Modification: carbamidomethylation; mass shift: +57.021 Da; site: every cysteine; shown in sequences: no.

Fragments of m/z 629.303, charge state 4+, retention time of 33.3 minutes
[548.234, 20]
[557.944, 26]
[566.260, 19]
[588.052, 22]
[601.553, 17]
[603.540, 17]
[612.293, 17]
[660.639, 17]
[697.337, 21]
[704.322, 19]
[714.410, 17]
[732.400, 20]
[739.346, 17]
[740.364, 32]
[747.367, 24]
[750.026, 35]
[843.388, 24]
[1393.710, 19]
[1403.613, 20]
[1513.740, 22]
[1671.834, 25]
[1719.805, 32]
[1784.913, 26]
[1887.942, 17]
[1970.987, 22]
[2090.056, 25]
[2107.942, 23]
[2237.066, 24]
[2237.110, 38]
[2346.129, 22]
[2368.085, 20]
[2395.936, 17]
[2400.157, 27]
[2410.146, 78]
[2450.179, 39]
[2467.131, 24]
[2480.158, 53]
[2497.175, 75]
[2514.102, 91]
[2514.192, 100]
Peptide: NYEHWLHDSDKPIM[+15.9949]SHTLFK
Conf.: 90%
Molecular formula: C114H164N30O33S
Monoisotopic mass: 2513.1798 Da
Share of listed intensity explained: 32%
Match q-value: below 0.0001
Observed mass: 2513.183 Da
Marked peaks: 2514.192 -> precursor+ | 2400.157 -> y19+ | 1784.913 -> y15+ | 557.944 -> y14+++ | 1671.834 -> y14+ | 2090.056 -> y17-H2O+ | 2237.066 -> y18+ | 843.388 -> b6+ | 2107.942 -> b17+ | 1970.987 -> y16+ | 548.234 -> b8++ | 732.400 -> y6+ | 2368.085 -> b19+

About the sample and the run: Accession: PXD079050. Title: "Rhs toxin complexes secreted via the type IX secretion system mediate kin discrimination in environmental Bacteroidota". Species of origin: Chryseobacterium nematophagum. Experimental condition: material: culture supernatant (secreted proteins); time: overnight culture; extract: TCA precipitation. Protein digestion was performed with trypsin. Which instrument? timsTOF HT.